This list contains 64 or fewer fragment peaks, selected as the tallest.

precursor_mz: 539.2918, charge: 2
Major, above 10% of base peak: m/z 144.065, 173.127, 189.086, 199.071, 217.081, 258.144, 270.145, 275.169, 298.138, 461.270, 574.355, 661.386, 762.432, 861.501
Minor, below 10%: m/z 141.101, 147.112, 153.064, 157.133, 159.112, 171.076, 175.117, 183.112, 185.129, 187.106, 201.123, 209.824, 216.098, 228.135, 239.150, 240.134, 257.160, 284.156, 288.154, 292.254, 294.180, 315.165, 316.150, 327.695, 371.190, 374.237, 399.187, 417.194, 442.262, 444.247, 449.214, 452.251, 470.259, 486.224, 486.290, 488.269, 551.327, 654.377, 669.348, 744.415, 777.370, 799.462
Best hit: DTVTSLSVQK
How sure: firm, 99%
Bonds covered: 8 of 9 | Stretches of unproven order: D1-T2
Fragment assignments:
147.112,y1
275.169,y2
374.237,y3
461.270,y4
574.355,y5
661.386,y6
762.432,y7
861.501,y8
217.081,b2
316.150,b3
417.194,b4
257.160,y2-H2O
258.144,y2-NH3
444.247,y4-NH3
199.071,b2-H2O
298.138,b3-H2O
399.187,b4-H2O
189.086,a2
288.154,a3
159.112,internal-SV-CO
173.127,internal-TV-CO
183.112,internal-TV-H2O
187.106,internal-SV
201.123,internal-TV
228.135,internal-VQ
315.165,internal-SVQ

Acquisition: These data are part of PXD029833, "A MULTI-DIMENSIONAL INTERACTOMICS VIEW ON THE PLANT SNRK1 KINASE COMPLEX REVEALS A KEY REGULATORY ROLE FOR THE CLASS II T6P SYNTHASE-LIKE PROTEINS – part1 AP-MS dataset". Material from Arabidopsis thaliana was analysed. Enzyme: trypsin.